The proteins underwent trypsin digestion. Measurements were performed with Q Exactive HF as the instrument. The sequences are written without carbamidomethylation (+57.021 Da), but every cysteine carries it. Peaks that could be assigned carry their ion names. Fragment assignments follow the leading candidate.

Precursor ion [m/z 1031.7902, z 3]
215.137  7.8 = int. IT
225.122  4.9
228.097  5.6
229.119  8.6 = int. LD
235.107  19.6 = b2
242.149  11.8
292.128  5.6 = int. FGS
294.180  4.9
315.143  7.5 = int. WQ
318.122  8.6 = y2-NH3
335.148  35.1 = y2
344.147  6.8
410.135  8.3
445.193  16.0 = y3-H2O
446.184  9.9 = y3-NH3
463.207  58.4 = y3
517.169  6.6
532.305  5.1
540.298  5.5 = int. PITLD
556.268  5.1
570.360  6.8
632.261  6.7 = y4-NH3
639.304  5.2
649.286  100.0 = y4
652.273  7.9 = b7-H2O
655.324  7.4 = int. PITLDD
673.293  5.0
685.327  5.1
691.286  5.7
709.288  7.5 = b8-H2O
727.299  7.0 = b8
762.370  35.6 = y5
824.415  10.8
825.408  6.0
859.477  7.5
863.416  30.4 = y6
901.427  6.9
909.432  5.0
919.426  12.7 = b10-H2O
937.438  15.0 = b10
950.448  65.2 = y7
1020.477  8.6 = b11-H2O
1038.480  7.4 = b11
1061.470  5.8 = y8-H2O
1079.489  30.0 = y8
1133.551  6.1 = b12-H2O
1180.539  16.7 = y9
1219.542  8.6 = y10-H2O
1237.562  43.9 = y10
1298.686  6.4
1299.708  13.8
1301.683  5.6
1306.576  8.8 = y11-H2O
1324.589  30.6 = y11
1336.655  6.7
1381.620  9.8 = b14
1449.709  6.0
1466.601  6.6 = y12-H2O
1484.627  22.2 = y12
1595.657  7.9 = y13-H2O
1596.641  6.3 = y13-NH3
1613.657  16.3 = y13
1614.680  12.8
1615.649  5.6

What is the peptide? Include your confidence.
AYFGSGSGPITLDDVECSGTESTLWQCR [0.99]

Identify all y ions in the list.
y2, y3, y4, y5, y6, y7, y8, y9, y10, y11, y12 and y13.